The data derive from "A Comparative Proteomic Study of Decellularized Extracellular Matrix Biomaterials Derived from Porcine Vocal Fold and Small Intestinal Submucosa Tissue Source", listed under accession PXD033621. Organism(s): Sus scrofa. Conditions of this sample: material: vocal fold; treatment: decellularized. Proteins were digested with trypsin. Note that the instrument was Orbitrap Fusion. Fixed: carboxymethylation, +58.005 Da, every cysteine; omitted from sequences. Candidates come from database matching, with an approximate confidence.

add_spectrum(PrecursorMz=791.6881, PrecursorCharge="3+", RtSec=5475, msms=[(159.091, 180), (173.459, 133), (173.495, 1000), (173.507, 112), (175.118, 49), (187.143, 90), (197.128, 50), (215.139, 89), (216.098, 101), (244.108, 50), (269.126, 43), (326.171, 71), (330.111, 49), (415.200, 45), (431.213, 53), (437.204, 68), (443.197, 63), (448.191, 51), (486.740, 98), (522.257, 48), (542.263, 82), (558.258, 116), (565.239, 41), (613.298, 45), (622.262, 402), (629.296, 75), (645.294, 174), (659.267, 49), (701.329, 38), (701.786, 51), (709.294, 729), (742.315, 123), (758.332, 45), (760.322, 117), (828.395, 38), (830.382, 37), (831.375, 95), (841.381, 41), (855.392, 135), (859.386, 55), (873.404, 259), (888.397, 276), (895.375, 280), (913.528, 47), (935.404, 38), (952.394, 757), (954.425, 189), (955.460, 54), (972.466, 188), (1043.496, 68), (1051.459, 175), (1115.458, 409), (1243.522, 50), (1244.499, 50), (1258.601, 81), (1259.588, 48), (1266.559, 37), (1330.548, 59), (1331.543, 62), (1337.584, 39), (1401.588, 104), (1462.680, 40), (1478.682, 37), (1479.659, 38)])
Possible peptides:
- LTESPCALVASQYGWSGNM[+15.9949]ER | 99%
Modifications: oxidation on M19
Molecular formula: C100H153N27O36S2
Calculated monoisotopic mass: 2372.0413 Da
Cleavages seen: 14 of 20
Residues the ladder does not order: L1-T2, E3-S4, P5-A7, N18-E20
Fragment assignments: W immonium at 159.091, y1 at 175.118, a2 at 187.143, b2-H2O at 197.128, b2 at 215.139, SQ internal at 216.098, GW internal at 244.108, b3-H2O at 326.171, PCA internal at 330.111, b4 at 431.213, PCAL internal at 443.197, y7++ at 448.191, PCALV internal at 542.263, y4 at 565.239, PCALVA internal at 613.298, y5 at 622.262, y6-CH4SO at 645.294, y6 at 709.294, b7-H2O at 742.315, b7 at 760.322, y7-CH4SO at 831.375, b8-H2O at 855.392, b8 at 873.404, y8-CH4SO at 888.397, y7 at 895.375, y8 at 952.394, b9 at 972.466, b10 at 1043.496, y9-CH4SO at 1051.459, y9 at 1115.458, y10 at 1243.522, b12 at 1258.601, y11 at 1330.548, y11 isotope at 1331.543, y12-CH4SO at 1337.584, y12 at 1401.588, b14 at 1478.682